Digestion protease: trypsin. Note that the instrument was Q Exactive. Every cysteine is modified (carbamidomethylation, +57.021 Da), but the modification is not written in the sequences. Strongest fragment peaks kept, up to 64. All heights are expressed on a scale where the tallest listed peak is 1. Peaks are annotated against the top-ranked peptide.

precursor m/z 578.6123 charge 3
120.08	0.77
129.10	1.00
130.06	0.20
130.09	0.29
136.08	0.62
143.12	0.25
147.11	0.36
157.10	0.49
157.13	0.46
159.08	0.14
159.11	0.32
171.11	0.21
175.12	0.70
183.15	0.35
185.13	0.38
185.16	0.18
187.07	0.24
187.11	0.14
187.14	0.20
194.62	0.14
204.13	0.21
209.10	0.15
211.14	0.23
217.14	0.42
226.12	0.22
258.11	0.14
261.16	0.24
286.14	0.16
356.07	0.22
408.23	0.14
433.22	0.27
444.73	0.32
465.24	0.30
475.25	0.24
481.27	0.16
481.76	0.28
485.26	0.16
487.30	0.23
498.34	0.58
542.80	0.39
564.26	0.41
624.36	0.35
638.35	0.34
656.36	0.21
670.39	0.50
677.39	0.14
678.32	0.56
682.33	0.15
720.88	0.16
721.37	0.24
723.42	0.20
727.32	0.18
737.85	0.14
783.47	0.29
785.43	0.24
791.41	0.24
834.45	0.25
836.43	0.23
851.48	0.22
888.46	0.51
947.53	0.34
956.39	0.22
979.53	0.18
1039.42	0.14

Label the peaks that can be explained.
y1-H2O (129.10) | Imm-F (120.08) | Imm-Y (136.08) | b4 (564.26) | y1 (147.11) | y4 (465.24) | y1-NH3 (130.09) | b3 (433.22) | y2 (261.16) | b7 (956.39) | b5 (727.32) | b8-H2O (1039.42) | y3 (408.23) | y6 (677.39)

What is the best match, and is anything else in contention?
{"RFEMYNDTVLGFNK": "very high"}
Apparently also in the isolation window: HKGEELAALLGDLPIR [z=3] - y1 (175.12) | y4 (498.34) | y6 (670.39) | y7 (783.47) | b8 (836.43)